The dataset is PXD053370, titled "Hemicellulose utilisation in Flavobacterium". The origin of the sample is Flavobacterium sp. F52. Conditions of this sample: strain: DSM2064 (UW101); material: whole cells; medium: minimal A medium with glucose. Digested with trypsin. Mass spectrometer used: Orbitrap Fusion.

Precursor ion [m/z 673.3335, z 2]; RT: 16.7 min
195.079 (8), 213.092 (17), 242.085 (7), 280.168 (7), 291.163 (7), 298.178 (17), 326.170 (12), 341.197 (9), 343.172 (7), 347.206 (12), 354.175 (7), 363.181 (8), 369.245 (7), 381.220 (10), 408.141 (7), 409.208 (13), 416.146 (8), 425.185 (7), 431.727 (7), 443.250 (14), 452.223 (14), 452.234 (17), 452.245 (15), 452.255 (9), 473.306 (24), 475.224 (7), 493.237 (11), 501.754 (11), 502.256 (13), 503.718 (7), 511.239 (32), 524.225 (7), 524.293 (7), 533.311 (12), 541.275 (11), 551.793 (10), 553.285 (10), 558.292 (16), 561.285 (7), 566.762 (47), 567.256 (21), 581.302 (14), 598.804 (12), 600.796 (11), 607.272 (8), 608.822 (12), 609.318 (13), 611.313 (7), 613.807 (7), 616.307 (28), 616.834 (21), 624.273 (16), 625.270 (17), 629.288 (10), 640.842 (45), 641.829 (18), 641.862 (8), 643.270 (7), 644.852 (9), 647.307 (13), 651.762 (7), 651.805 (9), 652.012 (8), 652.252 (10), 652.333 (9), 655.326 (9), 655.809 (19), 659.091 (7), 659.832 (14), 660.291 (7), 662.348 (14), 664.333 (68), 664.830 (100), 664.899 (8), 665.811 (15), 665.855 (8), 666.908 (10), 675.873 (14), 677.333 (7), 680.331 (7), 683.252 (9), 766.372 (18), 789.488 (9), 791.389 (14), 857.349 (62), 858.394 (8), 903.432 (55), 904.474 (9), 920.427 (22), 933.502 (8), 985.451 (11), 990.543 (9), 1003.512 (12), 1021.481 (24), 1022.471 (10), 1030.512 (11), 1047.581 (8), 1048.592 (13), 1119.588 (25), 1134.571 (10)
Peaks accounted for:
mz,ion
652.333,y5
766.372,y6 +N
903.432,y7 +H
452.223,y7++
501.754,y8++ +V
558.292,y9++ +L
608.822,y10++ +T
443.250,b4
493.237,y8-NH3++
326.170,b3-H2O
677.333,b6-NH3
664.333,parent-H2O++
664.830,parent-NH3++
502.256,y8++ isotope
609.318,y10++ isotope
Proposed sequence: ETLVHNYENVK, 90%
Modified residues: none; Elemental formula: C59H92N16O20; Calculated mass: 1344.6674 Da; Bond coverage: 6 of 10; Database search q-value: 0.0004